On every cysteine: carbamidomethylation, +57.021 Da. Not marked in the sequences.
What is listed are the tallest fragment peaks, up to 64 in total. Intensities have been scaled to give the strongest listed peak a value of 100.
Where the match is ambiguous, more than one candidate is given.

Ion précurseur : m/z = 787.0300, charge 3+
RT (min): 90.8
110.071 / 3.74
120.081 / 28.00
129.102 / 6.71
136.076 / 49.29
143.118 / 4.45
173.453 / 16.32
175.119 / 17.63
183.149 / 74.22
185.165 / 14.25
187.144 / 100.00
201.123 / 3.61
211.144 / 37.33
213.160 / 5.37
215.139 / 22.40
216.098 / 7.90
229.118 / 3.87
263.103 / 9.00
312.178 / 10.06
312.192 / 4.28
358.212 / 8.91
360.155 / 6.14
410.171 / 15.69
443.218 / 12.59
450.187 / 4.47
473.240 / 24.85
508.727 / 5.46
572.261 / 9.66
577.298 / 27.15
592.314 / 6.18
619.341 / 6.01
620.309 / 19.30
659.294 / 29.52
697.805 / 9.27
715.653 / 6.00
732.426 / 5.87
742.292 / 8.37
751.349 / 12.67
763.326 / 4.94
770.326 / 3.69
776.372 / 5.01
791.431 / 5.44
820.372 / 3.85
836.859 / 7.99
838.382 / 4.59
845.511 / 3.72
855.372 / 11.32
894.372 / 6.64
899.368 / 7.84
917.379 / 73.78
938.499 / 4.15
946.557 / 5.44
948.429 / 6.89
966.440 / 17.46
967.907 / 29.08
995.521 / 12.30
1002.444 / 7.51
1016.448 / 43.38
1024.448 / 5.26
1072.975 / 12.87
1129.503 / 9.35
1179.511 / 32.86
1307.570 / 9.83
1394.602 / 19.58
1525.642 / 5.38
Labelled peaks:
| m/z | ion |
|---|---|
| 175.119 | y1 |
| 312.178 | y2 |
| 443.218 | y3 |
| 572.261 | y4 |
| 659.294 | y5 |
| 917.379 | y7 |
| 1016.448 | y8 |
| 508.727 | y8²⁺ |
| 1179.511 | y9 |
| 1307.570 | y10 |
| 1394.602 | y11 |
| 697.805 | y11²⁺ |
| 1525.642 | y12 |
| 763.326 | y12²⁺ |
| 836.859 | y13²⁺ |
| 894.372 | y14²⁺ |
| 967.907 | y15²⁺ |
| 1024.448 | y16²⁺ |
| 1072.975 | y17²⁺ |
| 715.653 | y17³⁺ |
| 215.139 | b2 |
| 312.192 | b3 |
| 770.326 | y6-H2O |
| 899.368 | y7-H2O |
| 450.187 | y7-H2O²⁺ |
| 187.144 | a2 |
| 183.149 | int. LP-CO |
| 201.123 | int. VE-CO |
| 211.144 | int. LP |
| 216.098 | int. SQ |
| 229.118 | int. VE |
| 263.103 | int. FD |
| 358.212 | int. PIF |
| 410.171 | int. FDF |
| 473.240 | int. PIFD |
| 620.309 | int. PIFDF |
| 751.349 | int. PIFDFM |
| 110.071 | imm(H) |
| 120.081 | imm(F) |
| 136.076 | imm(Y) |
First choice: TLPIFDFMSQYVEESEMHR
P(correct): 99%
Could also be: n/a
Modifications: none | Elemental formula: C105H155N25O33S2 | Monoisotopic mass: 2358.0661 Da | Precursor mass error: +0.9 ppm | Cleavages seen: 16 of 18 | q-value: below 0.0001 | From protein: Phosphoribosylformylglycinamidine cyclo-ligase (purM, A0AA86AKT1) | Residues: 271-289 | Protein's organism: Sulfurospirillum multivorans | Precursor neutral mass: 2358.068 Da | Order not shown by the fragments: T1-L2
Likely also present: FHGGDNNLFYSLGFTIPFDAK, 3+, precursor 787.38. Ions: y5 577.298, b7 742.292, y7 791.431, b8 855.372, y8 938.499, y9 995.521, b9 1002.444

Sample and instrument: The study covers Sulfurospirillum multivorans and Sulfurospirillum cavolei NBRC 109482. Cells lysed by bead mill; crude extract run briefly into SDS gel, band excised, reduced, alkylated, trypsin digested, ZipTip desalted; nano-LC C18 90 min gradient, Orbitrap Fusion DDA with HCD. The proteins had been digested by trypsin. Fragmentation by HCD; spectra measured on Orbitrap Fusion.